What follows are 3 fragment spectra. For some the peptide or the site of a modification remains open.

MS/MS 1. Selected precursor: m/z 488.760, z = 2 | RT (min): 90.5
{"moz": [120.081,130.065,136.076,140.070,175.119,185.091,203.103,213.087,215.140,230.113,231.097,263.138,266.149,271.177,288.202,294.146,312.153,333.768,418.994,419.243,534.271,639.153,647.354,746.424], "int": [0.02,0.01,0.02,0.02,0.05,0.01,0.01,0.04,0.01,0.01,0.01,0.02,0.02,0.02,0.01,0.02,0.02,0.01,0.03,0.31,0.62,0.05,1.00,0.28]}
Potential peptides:
1. ETVLDMLR (99%)
Annotated peaks:
- 175.119: y1
- 288.202: y2
- 419.243: y3
- 534.271: y4
- 647.354: y5
- 746.424: y6
- 231.097: b2
- 271.177: y2-17
- 213.087: b2-18
- 312.153: b3-18
- 203.103: a2

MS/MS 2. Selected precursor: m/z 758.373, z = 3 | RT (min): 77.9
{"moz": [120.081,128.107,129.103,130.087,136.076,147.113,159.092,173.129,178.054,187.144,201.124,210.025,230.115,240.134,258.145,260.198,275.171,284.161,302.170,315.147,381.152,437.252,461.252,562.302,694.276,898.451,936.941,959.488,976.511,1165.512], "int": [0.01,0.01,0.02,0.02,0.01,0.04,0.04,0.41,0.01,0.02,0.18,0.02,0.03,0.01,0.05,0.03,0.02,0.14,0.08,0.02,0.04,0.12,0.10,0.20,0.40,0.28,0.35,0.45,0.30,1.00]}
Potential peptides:
1. SITVTLGAHN[Deamidated]ITEEEDTWQK (60%)
2. SITVTLGAHNITEEEDTWQK isolated at M+1 (30%)
Either deamidation, or the instrument picked a heavier isotope.
Annotated peaks (best match):
- 147.113: y1
- 275.171: y2
- 461.252: y3
- 562.302: y4
- 1165.512: y9
- 936.941: y16^2
- 201.124: b2
- 302.170: b3
- 129.103: y1-18
- 130.087: y1-17
- 258.145: y2-17
- 284.161: b3-18
- 173.129: a2
- 315.147: internal WQ
- 381.152: internal GAHN[Deamidated]
- 159.092: imm. W

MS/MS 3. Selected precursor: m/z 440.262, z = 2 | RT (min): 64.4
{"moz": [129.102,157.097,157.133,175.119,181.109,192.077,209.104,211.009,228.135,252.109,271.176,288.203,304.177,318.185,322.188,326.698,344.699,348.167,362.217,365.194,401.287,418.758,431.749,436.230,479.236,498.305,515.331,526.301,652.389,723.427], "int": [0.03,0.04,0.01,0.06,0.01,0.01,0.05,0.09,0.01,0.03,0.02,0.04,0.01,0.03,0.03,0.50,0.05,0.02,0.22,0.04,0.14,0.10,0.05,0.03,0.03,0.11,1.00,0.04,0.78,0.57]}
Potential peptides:
1. [Carbamyl]-ALHNLLR (85%)
Annotated peaks:
- 175.119: y1
- 288.203: y2
- 401.287: y3
- 515.331: y4
- 652.389: y5
- 326.698: y5^2
- 228.135: b2
- 365.194: b3
- 479.236: b4
- 271.176: y2-17
- 498.305: y4-17
- 318.185: y5-17^2
- 431.749: precursor-17^2
- 252.109: internal HN

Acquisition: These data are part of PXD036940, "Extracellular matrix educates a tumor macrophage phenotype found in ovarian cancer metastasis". organism=Homo sapiens. The study asks whether the tumor extracellular matrix directly educates tumor-associated macrophage phenotypes in ovarian cancer omental metastasis. Patient metastatic tissues were decellularized, and their ECM composition was profiled by ECM-focused proteomics; these profiles were grouped into ECM composition groups and related to disease score and immune cell counts. Monocytes were then cultured on the decellularized tissues. Decellularized tissue sections; ECM enriched, solubilized in 8 M urea, reduced, alkylated, Lys-C and trypsin digested; label-free nanoUPLC-MS/MS (Orbitrap), Mascot search. Sample details: clinical group: ovarian cancer metastasis; extract: ECM enrichment, urea solubilization, trypsin digest. For digestion, trypsin was used. Analysis was carried out on Q Exactive.